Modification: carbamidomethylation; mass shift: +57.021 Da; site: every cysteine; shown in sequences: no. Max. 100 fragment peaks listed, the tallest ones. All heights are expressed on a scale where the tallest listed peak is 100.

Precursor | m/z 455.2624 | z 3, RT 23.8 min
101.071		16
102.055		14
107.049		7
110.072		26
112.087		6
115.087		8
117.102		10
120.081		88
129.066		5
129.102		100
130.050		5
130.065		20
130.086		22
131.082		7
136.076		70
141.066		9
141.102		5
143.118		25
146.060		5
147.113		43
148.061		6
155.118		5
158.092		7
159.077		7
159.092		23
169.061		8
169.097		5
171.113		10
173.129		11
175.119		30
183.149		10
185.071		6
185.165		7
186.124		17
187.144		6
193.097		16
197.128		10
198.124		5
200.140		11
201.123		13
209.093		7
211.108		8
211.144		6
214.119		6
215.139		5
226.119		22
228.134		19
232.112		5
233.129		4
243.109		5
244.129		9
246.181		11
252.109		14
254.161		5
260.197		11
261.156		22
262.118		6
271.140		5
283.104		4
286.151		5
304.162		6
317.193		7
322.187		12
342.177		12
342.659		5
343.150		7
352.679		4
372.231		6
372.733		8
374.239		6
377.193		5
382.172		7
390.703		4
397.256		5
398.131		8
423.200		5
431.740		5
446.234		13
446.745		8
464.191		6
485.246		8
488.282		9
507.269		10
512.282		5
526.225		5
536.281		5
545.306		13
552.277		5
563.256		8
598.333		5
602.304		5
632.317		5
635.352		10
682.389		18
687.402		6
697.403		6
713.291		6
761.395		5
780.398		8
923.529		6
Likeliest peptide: VQNVGAIGLDHLK (prob. 0.99)
Precursor mass error: +2.5 ppm
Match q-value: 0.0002
Protein: UDP-N-acetylglucosamine 2-epimerase (VSAL_I0170, B6EPC7)
Protein's organism: Aliivibrio salmonicida
Precursor neutral mass: 1362.765 Da
Annotated peaks: 147.113 y(1) +K | 260.197 y(2) +L | 397.256 y(3) +H | 512.282 y(4) +D | 923.529 y(9) | 228.134 b(2) +VQ | 342.177 b(3) +N | 682.389 b(7) | 129.102 y(1)-H2O | 130.086 y(1)-NH3 | 211.108 b(2)-NH3 | 552.277 b(6)-NH3 | 200.140 a(2) | 101.071 immonium Q | 110.072 immonium H

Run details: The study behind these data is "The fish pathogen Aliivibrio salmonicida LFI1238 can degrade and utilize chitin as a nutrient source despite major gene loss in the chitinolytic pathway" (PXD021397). Sample organism: Aliivibrio salmonicida LFI1238. The sample: strain: LFI1238; medium: minimal medium with 1% beta-chitin as sole carbon source; time: mid-exponential phase. Proteins were subjected to digestion with trypsin. Tandem mass spectra were obtained on Q Exactive by means of HCD fragmentation.